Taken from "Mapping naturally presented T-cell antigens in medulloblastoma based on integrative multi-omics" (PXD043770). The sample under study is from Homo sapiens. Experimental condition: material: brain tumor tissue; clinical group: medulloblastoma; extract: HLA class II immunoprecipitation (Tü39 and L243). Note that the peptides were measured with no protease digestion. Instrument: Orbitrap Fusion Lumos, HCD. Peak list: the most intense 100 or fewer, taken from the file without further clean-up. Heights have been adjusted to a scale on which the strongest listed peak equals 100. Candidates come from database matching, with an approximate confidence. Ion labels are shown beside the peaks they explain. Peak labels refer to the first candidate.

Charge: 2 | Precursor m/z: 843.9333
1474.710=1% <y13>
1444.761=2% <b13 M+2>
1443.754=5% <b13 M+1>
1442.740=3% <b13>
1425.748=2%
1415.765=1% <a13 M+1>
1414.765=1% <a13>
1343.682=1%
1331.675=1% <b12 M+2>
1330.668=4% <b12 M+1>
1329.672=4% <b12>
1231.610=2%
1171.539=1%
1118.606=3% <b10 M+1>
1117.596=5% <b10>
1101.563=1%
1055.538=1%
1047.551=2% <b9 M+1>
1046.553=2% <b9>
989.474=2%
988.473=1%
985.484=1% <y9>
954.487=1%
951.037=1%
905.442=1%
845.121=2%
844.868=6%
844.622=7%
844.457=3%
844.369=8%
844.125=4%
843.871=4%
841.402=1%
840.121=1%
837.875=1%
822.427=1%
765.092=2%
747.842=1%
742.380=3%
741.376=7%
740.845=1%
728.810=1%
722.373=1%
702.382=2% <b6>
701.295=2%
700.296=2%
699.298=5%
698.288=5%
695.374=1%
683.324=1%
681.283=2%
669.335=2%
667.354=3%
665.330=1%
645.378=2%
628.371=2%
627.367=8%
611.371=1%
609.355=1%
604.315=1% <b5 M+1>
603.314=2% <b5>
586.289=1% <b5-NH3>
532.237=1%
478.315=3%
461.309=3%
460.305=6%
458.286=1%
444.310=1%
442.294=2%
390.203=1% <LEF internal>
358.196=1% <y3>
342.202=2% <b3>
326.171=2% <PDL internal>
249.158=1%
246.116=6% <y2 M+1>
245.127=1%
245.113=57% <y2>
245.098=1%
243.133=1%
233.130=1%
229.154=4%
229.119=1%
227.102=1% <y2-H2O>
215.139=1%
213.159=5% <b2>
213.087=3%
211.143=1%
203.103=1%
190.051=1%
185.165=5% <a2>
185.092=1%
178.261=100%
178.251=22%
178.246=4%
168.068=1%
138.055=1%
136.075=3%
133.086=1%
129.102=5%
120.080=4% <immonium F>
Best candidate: VLEFNVKTDAPDLPE (very strong)
Modifications: none; Bonds covered: 8 of 14; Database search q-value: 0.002; Source protein: Complement C5 (C5, P01031); Protein positions: 430-444; Organism: Homo sapiens